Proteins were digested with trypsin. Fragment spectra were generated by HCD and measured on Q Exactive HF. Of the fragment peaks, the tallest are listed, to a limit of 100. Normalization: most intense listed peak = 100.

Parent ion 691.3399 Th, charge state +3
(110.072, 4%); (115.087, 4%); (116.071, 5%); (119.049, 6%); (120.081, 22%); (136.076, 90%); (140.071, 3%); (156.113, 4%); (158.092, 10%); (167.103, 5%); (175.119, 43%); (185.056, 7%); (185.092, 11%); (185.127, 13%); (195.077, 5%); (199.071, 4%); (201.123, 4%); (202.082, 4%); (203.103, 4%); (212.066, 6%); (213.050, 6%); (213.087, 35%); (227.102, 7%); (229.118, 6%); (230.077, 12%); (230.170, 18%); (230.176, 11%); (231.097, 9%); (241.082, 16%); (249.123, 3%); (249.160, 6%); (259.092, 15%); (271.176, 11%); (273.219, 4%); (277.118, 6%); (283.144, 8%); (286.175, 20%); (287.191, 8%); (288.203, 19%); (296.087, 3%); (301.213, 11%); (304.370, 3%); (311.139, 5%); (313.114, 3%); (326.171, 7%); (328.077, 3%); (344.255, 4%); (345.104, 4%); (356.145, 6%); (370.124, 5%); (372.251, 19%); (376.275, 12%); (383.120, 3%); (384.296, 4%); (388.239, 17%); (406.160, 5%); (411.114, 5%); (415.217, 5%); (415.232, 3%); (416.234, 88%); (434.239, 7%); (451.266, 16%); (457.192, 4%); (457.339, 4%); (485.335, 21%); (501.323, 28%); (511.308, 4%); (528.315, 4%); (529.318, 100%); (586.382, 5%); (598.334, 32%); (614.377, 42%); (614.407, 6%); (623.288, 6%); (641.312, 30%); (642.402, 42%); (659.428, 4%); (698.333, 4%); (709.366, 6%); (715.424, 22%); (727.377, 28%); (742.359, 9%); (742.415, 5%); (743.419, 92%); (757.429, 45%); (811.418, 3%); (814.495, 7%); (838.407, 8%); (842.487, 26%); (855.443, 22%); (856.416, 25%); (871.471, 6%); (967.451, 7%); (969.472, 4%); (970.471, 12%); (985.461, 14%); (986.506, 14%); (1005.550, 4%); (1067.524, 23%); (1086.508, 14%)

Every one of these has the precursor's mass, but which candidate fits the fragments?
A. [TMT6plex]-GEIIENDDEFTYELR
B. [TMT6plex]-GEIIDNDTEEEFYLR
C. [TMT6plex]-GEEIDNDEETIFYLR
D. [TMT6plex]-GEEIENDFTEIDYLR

Best fit: B

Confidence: 0.99
Annotation: 175.12 [y1] | 288.20 [y2] | 451.27 [y3] | 598.33 [y4] | 727.38 [y5] | 856.42 [y6] | 985.46 [y7] | 1086.51 [y8] | 287.19 [b1] | 416.23 [b2] | 529.32 [b3] | 642.40 [b4] | 757.43 [b5] | 871.47 [b6] | 986.51 [b7] | 158.09 [y1-NH3] | 271.18 [y2-NH3] | 434.24 [y3-NH3] | 709.37 [y5-H2O] | 838.41 [y6-H2O] | 967.45 [y7-H2O] | 511.31 [b3-H2O] | 969.47 [b7-NH3] | 388.24 [a2] | 501.32 [a3] | 614.41 [a4] | 201.12 [internal ID-CO] | 202.08 [internal DN-CO] | 203.10 [internal TE-CO] | 213.09 [internal TE-H2O] | 229.12 [internal ID] | 230.08 [internal DN] | 231.10 [internal TE] | 241.08 [internal EE-H2O] | 249.12 [internal EF-CO] | 259.09 [internal EE] | 277.12 [internal EF] | 283.14 [internal FY-CO] | 311.14 [internal FY] | 345.10 [internal DND] | 406.16 [internal EEF] | 120.08 [Imm-F] | 136.08 [Imm-Y] | 230.17 [cleaved tag]